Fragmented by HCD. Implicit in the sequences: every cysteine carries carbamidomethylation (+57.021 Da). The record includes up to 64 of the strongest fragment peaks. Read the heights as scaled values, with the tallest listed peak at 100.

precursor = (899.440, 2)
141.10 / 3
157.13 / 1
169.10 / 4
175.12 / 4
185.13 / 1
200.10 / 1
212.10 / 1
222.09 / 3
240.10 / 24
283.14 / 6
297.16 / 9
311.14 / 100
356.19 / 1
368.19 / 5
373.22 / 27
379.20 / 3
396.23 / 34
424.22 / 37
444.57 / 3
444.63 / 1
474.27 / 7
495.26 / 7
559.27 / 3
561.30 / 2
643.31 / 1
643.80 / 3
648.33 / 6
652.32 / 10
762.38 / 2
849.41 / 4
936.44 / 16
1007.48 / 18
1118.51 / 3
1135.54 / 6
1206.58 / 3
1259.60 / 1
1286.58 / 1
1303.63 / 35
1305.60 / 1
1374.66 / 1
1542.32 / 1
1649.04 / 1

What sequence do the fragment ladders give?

The precursor's neutral mass is 1796.865 Da, given m/z 899.440 and charge 2+.

Series: y; read from: C-terminus; start: water plus a proton (19.018):
y1 175.12: +156.10 = R
y3 373.22: +198.10 = a gap (could be P + T, in either order)
y4 474.27: +101.05 = T
y5 561.30: +87.03 = S
y6 648.33: +87.03 = S
y7 762.38: +114.05 = N
y8 849.41: +87.03 = S
y9 936.44: +87.03 = S
y10 1007.48: +71.04 = A
y11 1135.54: +128.06 = Q
y12 1206.58: +71.04 = A
y13 1303.63: +97.05 = P
y14 1374.66: +71.03 = A
Going from the last y ion to the whole peptide (MH+): 423.21 = residues left unassigned

b fragments, read from the N-terminus, starting with one proton (1.007):
b ion 240.10: +239.09 = residues left unassigned
b ion 311.14: +71.04 = A
b ion 424.22: +113.08 = L/I
b ion 495.26: +71.04 = A

So far the sequence reads [239.09]ALAPAQASSNSST[198.10]R, with masses in place of the unread parts. Mass does not tell L from I, so L stands for either.

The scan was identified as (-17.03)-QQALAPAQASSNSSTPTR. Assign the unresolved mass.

239.09 = (-17.03)-QQ (calculated 239.091)
198.10 = PT (calculated 198.100)
Whole peptide: calculated 1796.865 Da, measured 1796.865.

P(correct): 0.99
Peak annotations: 141.10: internal AP-CO | 157.13: internal AL-CO | 169.10: internal AP | 175.12: y1 | 185.13: internal AL | 200.10: internal QA | 212.10: a2 | 222.09: b2-H2O | 240.10: b2 | 283.14: a3 | 297.16: internal PAQ | 311.14: b3 | 356.19: y3-NH3 | 368.19: internal APAQ | 373.22: y3 | 396.23: a4 | 424.22: b4 | 474.27: y4 | 495.26: b5 | 559.27: y11-H2O++ | 561.30: y5 | 643.31: y13-H2O++ | 643.80: y13-NH3++ | 648.33: y6 | 652.32: y13++ | 762.38: y7 | 849.41: y8 | 936.44: y9 | 1007.48: y10 | 1118.51: y11-NH3 | 1135.54: y11 | 1206.58: y12 | 1303.63: y13 | 1374.66: y14